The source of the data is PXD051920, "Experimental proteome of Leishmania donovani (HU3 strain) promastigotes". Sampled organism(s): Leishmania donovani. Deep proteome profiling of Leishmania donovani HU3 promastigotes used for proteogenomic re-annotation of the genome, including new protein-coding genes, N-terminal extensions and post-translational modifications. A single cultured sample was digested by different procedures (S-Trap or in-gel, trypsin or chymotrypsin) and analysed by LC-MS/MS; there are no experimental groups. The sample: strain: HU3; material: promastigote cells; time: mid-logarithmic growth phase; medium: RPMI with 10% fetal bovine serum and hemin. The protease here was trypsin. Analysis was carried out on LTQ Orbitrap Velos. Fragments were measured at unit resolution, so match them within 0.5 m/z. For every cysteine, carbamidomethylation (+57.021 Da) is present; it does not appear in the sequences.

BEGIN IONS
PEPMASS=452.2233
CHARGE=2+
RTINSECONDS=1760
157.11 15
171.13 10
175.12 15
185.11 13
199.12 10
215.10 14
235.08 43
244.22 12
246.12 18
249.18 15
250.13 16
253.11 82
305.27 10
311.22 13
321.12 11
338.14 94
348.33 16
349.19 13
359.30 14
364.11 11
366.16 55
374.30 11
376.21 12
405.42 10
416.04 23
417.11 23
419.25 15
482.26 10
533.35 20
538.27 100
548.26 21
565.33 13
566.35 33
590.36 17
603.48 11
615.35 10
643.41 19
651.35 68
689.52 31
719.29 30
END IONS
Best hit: DHLAEYR (99%)
Modifications: none | Calculated mass: 902.4246 Da | Error: +8.2 ppm | Bond coverage: 4 of 6
Peak labels:
- 538.27: y4
- 338.14: y2 or a3
- 253.11: b2
- 651.35: y5
- 366.16: b3
- 235.08: b2-H2O
- 566.35: b5
- 548.26: b5-H2O
- 157.11: y1-H2O
- 175.12: y1
- 419.25: b4-H2O
- 321.12: y2-NH3